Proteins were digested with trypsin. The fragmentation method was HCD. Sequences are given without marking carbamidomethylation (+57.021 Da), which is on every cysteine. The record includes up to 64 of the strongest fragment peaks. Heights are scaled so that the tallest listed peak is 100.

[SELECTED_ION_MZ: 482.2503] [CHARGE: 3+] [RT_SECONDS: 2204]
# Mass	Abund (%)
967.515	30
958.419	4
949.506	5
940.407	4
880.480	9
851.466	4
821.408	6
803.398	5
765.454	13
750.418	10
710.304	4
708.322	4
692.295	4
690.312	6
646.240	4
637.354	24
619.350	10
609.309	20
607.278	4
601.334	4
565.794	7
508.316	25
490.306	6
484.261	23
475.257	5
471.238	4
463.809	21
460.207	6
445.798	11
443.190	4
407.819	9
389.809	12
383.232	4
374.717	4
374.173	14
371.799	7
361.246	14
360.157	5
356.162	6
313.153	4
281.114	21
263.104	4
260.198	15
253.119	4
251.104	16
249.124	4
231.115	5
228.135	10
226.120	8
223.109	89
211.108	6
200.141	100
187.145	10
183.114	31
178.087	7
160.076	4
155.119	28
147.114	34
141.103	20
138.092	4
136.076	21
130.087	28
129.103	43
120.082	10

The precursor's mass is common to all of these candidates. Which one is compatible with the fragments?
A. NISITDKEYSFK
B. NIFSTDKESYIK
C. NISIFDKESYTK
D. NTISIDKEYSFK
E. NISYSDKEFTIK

E
For the b and y ions, the match counts are 4 for A, 4 for B, 4 for C, 1 for D and 13 for E.

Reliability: confident
What each peak is: 120.082 (immonium F), 129.103 (y1-H2O+), 130.087 (y1-NH3+), 136.076 (immonium Y), 147.114 (y1+), 200.141 (a2+), 211.108 (b2-NH3+), 223.109 (internal SY-CO), 228.135 (b2+), 231.115 (internal FT-H2O), 249.124 (internal FT), 251.104 (internal SY), 260.198 (y2+), 361.246 (y3+), 374.717 (y6-NH3++), 383.232 (y6++), 460.207 (internal SDKE), 475.257 (y8-H2O++), 484.261 (y8++), 490.306 (y4-H2O+), 508.316 (y4+), 565.794 (y9++), 609.309 (y10++), 619.350 (y5-H2O+), 637.354 (y5+), 765.454 (y6+), 880.480 (y7+), 949.506 (y8-H2O+), 967.515 (y8+)